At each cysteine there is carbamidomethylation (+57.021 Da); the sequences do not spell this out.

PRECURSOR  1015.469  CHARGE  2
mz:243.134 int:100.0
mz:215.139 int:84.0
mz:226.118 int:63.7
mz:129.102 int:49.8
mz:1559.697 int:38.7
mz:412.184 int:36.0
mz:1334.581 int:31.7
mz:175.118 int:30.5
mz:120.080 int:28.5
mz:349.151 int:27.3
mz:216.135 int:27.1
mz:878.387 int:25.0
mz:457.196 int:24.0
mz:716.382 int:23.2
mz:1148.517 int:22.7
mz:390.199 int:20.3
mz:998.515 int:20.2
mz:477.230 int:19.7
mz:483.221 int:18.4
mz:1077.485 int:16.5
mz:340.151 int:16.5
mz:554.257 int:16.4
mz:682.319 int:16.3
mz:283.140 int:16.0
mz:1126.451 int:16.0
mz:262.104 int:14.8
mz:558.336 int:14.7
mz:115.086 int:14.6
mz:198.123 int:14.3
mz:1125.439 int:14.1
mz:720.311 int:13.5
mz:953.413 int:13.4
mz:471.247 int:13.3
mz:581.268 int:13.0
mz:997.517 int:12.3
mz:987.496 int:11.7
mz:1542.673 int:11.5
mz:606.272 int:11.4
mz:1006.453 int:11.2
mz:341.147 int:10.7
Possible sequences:
  IELDPQGEAAQSANESKNE | 99%
Mods: none; Intensity explained: 65%; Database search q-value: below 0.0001; Precursor neutral mass: 2028.923 Da
What each peak is:
198.12	internal PQ-CO
215.14	a2
216.14	internal SK
226.12	internal PQ
243.13	b2
262.10	y2
283.14	internal PQG
341.15	internal DPQ
390.20	y3
412.18	internal PQGE
471.25	b4
477.23	y4
483.22	internal PQGEA
554.26	internal PQGEAA
606.27	y5
720.31	y6
878.39	y8
1006.45	y9
1077.49	y10
1148.52	y11
1334.58	y13
1542.67	y15-NH3
1559.70	y15

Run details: Organism of origin: Homo sapiens. The peptides result from digestion with trypsin. For these measurements the instrument was Orbitrap Fusion Lumos and fragmentation was done by HCD.